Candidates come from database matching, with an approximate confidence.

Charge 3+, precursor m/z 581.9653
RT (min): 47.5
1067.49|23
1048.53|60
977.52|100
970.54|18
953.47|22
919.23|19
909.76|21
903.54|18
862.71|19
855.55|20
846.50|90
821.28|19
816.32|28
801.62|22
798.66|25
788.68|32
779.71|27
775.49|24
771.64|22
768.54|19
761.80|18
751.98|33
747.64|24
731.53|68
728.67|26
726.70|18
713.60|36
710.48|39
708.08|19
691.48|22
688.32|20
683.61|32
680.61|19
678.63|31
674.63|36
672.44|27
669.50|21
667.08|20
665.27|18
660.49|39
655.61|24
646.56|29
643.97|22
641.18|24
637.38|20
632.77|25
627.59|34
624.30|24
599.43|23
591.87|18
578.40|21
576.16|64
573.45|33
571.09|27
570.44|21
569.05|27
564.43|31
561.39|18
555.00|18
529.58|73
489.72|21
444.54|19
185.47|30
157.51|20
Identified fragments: y5 at 529.58, y6 at 660.49, y14^2+ at 751.98, b8 at 855.55, b9 at 970.54, b13^2+ at 672.44, b11-H2O^2+ at 599.43, p-H2O^3+ at 576.16
Proposed peptide: QLERAEAGDNMGALIR 99%
PTMs: none | Theoretical neutral mass: 1742.8734 Da | Precursor mass error: +0.4 ppm | Share of listed intensity explained: 16% | From protein: Elongation factor Tu (TUFM, A0ABM5GSM8) | Neutral mass: 1742.874 Da | Residues the ladder does not order: Q1-L2, E3-G8, G12-A13, L14-R16

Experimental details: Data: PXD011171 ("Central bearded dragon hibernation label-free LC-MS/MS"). The sample was prepared from Pogona vitticeps. Cleavage enzyme: trypsin. MS/MS acquired on Orbitrap Fusion Lumos. Expect fragment mass errors of up to 0.5 m/z.